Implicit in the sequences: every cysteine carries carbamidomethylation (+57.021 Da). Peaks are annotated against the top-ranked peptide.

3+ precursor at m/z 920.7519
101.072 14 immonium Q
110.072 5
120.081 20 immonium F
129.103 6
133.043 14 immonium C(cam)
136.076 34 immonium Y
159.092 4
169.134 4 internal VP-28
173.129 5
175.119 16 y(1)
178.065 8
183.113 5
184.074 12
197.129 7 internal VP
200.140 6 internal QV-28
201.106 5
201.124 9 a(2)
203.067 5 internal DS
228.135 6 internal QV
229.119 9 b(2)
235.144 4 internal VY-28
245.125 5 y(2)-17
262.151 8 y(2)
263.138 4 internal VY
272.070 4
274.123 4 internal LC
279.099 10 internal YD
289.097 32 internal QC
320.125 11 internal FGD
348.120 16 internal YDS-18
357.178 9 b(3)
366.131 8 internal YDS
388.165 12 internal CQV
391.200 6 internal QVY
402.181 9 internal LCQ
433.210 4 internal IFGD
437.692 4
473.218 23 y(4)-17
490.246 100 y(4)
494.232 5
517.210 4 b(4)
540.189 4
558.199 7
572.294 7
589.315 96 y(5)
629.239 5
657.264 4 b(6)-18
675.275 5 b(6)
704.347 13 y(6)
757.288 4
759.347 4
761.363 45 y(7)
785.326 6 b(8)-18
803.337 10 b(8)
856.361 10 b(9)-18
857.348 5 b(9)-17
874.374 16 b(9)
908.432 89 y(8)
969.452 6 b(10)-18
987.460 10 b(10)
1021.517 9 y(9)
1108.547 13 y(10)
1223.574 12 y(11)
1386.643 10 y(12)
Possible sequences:
- VEQCGTGAALCQVYDSIFGDVPMSR (confidence 99%)
Mass error: -0.5 ppm
Explained intensity: 89%
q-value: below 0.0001
From protein: Microtubule-associated protein RP/EB family member 1 (NCU00243, Q7RZW8)
Location: 23-47
Organism: Neurospora crassa
Residues whose order the peaks leave open: V1-E2, G5-T6, G7-A8, C11-V13, P22-M23

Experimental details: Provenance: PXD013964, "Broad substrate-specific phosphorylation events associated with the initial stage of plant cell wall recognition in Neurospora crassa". The sample material stems from Neurospora crassa. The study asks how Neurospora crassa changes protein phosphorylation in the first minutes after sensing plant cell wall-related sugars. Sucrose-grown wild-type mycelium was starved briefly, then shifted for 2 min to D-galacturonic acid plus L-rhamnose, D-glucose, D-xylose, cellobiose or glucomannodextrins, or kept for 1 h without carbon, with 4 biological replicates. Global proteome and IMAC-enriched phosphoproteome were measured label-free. Sample details: strain: FGSC 2489; genotype: wild type; medium: Vogel's salts, pre-grown on 2% sucrose; treatment: cellobiose; dose: 0.5%; time: 2 minute. Proteolytic enzyme: trypsin. Instrument = Q Exactive.